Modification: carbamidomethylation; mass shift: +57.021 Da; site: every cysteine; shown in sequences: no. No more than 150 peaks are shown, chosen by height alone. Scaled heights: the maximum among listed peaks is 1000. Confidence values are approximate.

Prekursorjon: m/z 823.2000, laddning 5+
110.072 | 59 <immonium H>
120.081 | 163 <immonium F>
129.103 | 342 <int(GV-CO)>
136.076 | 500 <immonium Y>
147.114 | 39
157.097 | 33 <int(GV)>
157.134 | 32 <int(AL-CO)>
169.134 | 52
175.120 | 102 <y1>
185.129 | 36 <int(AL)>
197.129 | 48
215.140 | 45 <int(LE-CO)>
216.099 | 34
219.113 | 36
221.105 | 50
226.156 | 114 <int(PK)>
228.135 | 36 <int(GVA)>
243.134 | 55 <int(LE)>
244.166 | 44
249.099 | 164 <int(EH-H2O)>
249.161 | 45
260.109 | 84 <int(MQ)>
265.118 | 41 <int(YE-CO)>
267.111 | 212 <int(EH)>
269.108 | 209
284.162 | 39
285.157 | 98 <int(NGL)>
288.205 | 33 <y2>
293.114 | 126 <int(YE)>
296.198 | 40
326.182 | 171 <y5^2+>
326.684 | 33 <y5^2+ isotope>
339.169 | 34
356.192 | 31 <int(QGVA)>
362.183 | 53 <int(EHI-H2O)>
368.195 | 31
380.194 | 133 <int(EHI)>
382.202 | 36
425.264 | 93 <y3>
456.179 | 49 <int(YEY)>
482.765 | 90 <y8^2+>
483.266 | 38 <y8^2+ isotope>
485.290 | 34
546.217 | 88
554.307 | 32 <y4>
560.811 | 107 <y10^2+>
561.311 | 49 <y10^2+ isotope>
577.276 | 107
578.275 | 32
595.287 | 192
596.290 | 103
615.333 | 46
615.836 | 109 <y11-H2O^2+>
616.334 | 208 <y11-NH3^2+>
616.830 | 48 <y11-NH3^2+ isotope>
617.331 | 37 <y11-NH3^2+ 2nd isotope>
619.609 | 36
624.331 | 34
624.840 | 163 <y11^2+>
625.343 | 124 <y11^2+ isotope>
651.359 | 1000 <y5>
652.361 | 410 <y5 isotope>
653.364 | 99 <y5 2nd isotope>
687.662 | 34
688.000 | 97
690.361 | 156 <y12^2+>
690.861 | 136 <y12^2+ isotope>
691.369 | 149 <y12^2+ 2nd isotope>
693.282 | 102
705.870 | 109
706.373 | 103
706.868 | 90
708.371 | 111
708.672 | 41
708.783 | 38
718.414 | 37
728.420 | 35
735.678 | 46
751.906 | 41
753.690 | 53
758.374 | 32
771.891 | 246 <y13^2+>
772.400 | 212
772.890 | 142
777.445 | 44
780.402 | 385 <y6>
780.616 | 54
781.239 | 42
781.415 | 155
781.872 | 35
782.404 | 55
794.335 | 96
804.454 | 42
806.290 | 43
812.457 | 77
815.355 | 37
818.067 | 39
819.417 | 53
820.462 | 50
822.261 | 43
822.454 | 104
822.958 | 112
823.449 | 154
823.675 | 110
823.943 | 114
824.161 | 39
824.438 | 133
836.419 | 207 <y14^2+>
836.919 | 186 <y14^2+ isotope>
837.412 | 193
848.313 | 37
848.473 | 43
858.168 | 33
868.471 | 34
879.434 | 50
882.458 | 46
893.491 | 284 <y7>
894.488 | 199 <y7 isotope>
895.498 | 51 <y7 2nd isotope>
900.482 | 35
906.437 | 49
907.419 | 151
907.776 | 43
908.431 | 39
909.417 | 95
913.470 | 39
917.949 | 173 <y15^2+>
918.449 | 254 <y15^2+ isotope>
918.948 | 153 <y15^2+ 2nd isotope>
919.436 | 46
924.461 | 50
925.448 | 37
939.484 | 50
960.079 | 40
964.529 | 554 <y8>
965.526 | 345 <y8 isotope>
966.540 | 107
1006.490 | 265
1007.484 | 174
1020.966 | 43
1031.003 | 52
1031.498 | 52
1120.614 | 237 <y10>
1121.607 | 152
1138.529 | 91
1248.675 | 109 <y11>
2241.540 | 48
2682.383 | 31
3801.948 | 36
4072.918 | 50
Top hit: LRAHSCAPKLYCTFQNGLCYEYMQGVALEPEHIR
Confidence: 0.90
Modifications: only the fixed ones; Formula: C180H275N51O52S4; Monoisotopic mass: 4110.9325 Da; Bonds covered: 14 of 33; Source protein: Ethanolamine kinase 2 (ETNK2, Q9NVF9); Location: 134-167; Species: Homo sapiens; Neutral mass: 4110.964 Da

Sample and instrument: Taxon: Homo sapiens. The data were collected using HCD fragmentation.